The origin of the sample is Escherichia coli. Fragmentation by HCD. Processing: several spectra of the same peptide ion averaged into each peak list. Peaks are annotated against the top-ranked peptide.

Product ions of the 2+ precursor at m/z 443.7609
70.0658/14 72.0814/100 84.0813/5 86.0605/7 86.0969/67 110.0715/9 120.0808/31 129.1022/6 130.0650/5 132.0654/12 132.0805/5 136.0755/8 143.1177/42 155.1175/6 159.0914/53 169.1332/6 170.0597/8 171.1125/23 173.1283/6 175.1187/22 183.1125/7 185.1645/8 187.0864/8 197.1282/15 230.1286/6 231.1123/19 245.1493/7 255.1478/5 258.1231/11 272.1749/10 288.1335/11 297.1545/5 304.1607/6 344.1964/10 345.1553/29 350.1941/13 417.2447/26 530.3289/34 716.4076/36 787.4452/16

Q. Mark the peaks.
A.
m/z 175.1187: y1 +R
m/z 304.1607: y2 +E
m/z 417.2447: y3 +L
m/z 530.3289: y4 +L
m/z 716.4076: y5 +W
m/z 787.4452: y6 +A
m/z 171.1125: b2 +VA
m/z 350.1941: y5-NH3++
m/z 143.1177: a2
m/z 230.1286: int AW-CO
m/z 258.1231: int AW
m/z 72.0814: imm V
m/z 86.0969: imm L/I
m/z 159.0914: imm W

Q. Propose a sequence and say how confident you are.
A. VAWLLER
Confidence: confident

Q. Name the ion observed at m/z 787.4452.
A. m/z 787.4452 is due to y6, that is, the last 6 residues (AWLLER), charge 1+.

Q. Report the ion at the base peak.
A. The peak at m/z 72.0814 is assigned to imm V, which represents the immonium ion of valine.